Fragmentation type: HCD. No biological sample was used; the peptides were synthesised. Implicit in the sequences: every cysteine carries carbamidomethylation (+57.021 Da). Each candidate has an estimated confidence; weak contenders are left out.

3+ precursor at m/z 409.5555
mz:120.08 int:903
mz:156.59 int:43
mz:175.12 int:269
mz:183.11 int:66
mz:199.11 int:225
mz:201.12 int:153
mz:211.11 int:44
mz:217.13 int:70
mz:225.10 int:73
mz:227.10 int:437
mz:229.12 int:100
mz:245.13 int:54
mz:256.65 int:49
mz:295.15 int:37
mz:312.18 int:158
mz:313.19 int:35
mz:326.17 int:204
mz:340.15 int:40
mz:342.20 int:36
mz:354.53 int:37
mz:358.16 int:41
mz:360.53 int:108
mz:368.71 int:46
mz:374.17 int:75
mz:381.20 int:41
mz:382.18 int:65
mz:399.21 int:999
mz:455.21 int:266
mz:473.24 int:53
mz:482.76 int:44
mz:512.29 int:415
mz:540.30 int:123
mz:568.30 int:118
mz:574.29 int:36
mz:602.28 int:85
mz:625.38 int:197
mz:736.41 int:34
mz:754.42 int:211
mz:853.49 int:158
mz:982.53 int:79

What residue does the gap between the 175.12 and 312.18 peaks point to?
With a residue mass of 137.06, histidine (H) matches the gap of 137.06.

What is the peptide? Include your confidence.
FPEVELLSHR
Confidence in the match: 99%
Lower-ranked matches: nothing close

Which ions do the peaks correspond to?
120.08: immonium F
156.59: y2++
175.12: y1
183.11: int LS-H2O
199.11: int PE-CO
201.12: int LS
211.11: int EV-H2O
217.13: a2
225.10: int SH
227.10: int PE
229.12: int EV
245.13: b2
256.65: y4++
295.15: y2-NH3
312.18: y2
313.19: y5++
326.17: int PEV
340.15: int EVE-H2O
342.20: int VEL
358.16: int EVE
360.53: y9+++
368.71: y6-H2O++
374.17: b3
381.20: y3-H2O
382.18: y3-NH3
399.21: y3
455.21: int PEVE
473.24: b4
482.76: y8-H2O++
512.29: y4
540.30: y9++
568.30: int PEVEL
574.29: a5
602.28: b5
625.38: y5
736.41: y6-H2O
754.42: y6
853.49: y7
982.53: y8